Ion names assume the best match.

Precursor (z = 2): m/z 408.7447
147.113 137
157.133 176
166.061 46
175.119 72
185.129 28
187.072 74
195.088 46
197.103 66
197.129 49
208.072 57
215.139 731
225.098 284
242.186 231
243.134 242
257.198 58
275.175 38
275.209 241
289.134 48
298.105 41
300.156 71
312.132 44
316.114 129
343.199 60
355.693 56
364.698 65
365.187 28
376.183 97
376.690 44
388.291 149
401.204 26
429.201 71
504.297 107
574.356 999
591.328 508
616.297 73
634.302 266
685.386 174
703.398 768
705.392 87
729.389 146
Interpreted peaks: y1 +K at 147.113, y2 +K at 275.209, y3 +L at 388.291, y5 +GE at 574.356, y6 +E at 703.398, b2 +LE at 243.134, b3 +G at 300.156, b4 +E at 429.201, y2-H2O at 257.198, y6-H2O at 685.386, y6-H2O^2 at 343.199, a2 at 215.139, a4 at 401.204, internal-EG at 187.072, internal-LK at 242.186, internal-EGE-H2O at 298.105, internal-EGE at 316.114
Top hit: LEGELKK (highly likely) / IEGELKK (less likely)
I/L variants: identical fragment masses.
Intensity explained: 63%
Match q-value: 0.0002
Neutral mass: 815.475 Da

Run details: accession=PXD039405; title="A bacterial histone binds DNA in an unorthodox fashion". Sample conditions: organism: Bdellovibrio bacteriovorus; material: cells; extract: whole cell extract; method: Q Exactive, HCD, 120 min gradient. The peptides come from proteins digested with trypsin. Frag. method: HCD.